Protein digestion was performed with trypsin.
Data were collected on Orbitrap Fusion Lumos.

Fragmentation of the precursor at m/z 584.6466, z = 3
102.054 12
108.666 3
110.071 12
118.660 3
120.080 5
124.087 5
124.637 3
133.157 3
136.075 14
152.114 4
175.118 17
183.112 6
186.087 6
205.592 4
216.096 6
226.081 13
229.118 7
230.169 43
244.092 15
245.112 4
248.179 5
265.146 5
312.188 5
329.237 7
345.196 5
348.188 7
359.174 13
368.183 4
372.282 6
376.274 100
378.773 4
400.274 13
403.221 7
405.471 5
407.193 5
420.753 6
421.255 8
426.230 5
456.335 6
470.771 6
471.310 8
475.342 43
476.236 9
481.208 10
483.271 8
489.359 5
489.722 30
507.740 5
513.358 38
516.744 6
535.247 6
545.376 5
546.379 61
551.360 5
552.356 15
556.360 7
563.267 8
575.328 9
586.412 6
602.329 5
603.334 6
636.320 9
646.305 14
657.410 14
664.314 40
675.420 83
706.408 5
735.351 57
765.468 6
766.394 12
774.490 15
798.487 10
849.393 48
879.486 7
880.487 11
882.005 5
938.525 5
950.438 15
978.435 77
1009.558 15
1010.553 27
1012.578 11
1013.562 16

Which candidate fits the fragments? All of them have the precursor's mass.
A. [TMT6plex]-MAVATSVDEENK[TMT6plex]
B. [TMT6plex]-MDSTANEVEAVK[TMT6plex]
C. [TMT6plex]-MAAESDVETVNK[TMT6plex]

Option B: [TMT6plex]-MDSTANEVEAVK[TMT6plex].

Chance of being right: 99%
Peak assignments: 376.274 [y1 +K[TMT6plex]] | 475.342 [y2 +V] | 546.379 [y3 +A] | 675.420 [y4 +E] | 774.490 [y5 +V] | 476.236 [b2 +[TMT6plex]-MD] | 563.267 [b3 +S] | 664.314 [b4 +T] | 735.351 [b5 +A] | 849.393 [b6 +N] | 978.435 [b7 +E] | 657.410 [y4-H2O] | 646.305 [b4-H2O] | 636.320 [a4] | 950.438 [a7] | 186.087 [int AN] | 216.096 [int NE-CO] | 226.081 [int NE-H2O] | 229.118 [int EV] | 244.092 [int NE] | 102.054 [imm E] | 230.169 [intact tag]